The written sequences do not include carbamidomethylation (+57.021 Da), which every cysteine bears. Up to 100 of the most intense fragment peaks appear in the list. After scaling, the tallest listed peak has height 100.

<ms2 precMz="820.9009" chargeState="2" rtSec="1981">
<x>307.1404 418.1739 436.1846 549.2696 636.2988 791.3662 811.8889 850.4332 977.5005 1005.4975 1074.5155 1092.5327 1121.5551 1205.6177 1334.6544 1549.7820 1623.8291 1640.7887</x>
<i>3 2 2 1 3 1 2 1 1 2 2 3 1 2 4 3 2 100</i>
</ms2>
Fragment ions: 307.1404 [y2 +CK], 436.1846 [y3 +E], 549.2696 [y4 +I], 636.2988 [y5 +S], 850.4332 [y7 +TI], 1121.5551 [y9 +RD], 791.3662 [b6], 1005.4975 [b8 +TI], 1092.5327 [b9 +S], 1205.6177 [b10 +I], 1334.6544 [b11 +E], 418.1739 [y3-H2O], 1074.5155 [b9-H2O], 977.5005 [a8], 811.8889 [precursor-H2O++], 1640.7887 [precursor]
Top hit: LYQDRDTISIECK (confidence 99%)
Modified residues: only the fixed ones
Chemical formula: C69H113N19O25S
Monoisotopic mass: 1639.7876 Da
Cleavages seen: 6 of 12
Protein match: Sushi domain-containing protein (A0A8D0ALH5)
Neutral mass: 1639.787 Da
Residues the ladder does not order: L1-D4, R5-D6, T7-I8, C12-K13

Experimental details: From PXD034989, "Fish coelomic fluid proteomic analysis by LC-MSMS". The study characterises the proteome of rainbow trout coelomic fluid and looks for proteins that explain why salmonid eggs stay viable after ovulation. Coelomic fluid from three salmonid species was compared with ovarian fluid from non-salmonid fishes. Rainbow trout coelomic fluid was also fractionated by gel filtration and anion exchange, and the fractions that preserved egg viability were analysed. Enzymatic digestion was performed using trypsin. The instrument was timsTOF Pro.